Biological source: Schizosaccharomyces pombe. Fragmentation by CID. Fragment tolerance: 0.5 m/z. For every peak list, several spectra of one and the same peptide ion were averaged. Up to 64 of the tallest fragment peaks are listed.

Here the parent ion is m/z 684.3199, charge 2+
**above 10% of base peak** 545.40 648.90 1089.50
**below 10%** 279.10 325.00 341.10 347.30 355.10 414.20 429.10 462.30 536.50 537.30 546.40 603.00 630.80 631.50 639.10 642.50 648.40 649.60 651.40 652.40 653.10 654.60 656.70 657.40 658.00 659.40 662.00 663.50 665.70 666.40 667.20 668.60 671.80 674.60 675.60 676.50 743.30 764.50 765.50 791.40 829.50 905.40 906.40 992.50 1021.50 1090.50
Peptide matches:
  YDPSNDTIDSIK | secure
Molecular formula: C58H90N14O24
Calculated monoisotopic mass: 1366.6252 Da
Species: Schizosaccharomyces pombe
Order not shown by the fragments: P3-S4, D6-I8, S10-K12
Interpreted peaks:
y10++	545.40
y10	1089.50
y8	905.40
y11++	603.00
y3	347.30
y7	791.40
y4	462.30